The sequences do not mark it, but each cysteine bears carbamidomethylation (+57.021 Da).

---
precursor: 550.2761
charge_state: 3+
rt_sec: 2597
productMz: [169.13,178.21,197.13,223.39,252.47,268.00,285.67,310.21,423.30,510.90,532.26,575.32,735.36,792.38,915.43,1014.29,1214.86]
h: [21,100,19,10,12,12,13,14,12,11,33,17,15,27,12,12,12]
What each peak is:
575.32	y(4)+
735.36	y(5)+ +C
792.38	y(6)+ +G
197.13	b(2)+ +PV
310.21	b(3)+ +I
423.30	b(4)+ +I
169.13	a(2)+
Rank 1: PVIIM[Oxidation]GETGCGK[GG]TR
Confidence: 90%
Modified residues: oxidation on M5 and a diglycine remnant of ubiquitin on K12
Elemental formula: C67H117N21O23S2
Calculated mass: 1647.8073 Da
Bonds covered: 6 of 13
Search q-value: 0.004
Protein: E3 ubiquitin-protein ligase RNF213 (RNF213, Q63HN8)
Protein's organism: Homo sapiens
Precursor neutral mass: 1647.806 Da
Specificity: one end was not made by the enzyme

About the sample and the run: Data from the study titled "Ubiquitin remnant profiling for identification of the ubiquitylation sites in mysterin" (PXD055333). Origin (species): Homo sapiens. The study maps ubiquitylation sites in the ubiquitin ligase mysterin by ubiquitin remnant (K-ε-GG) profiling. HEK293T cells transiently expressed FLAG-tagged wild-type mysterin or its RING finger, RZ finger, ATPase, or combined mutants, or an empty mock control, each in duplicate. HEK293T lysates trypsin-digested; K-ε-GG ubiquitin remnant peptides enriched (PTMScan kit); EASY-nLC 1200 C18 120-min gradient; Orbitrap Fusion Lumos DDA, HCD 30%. Experimental condition: strain: HEK293T; material: cells; genotype: mysterin wild type overexpression; extract: K-ε-GG ubiquitin remnant peptide enrichment. The protein sample was treated with trypsin for digestion. Mass spectrometer Orbitrap Fusion Lumos, fragmentation HCD.